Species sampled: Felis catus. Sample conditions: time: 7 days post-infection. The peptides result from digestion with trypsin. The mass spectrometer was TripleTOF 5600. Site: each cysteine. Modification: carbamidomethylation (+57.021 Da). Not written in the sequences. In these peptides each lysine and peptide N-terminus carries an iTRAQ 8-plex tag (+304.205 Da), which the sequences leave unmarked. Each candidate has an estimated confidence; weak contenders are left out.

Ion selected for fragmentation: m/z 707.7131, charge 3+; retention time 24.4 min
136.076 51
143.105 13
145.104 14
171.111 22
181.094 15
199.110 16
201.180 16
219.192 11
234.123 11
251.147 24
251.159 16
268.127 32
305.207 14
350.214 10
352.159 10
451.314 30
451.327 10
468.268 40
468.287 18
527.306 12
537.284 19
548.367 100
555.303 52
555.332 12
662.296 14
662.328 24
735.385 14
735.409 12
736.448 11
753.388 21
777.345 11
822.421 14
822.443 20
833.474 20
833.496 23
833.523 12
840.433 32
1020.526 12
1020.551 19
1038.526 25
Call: YSPTSPTYSPTSPK - 99%
Elemental formula: C82[13C]14H149N21[15N]2O30
Monoisotopic mass: 2120.1251 Da
Precursor mass error: -3.6 ppm
Share of listed intensity explained: 49%
Bonds covered: 9 of 13
Protein: DNA-directed RNA polymerase subunit (POLR2A, A0ABI7Y973)
Measured neutral mass: 2120.117 Da
Stretches of unproven order: T4-S5, P6-T7, Y8-S9, T11-S12
Assignments: immonium Y (136.076), y1+ (451.314), b1+ (468.268), a2+ (527.306), y2+ (548.367), b2+ (555.303), y11++ (735.385), y4+ (736.448), b5-H2O+ (822.421), y5+ (833.496), b5+ (840.433), b7-H2O+ (1020.526), b7+ (1038.526)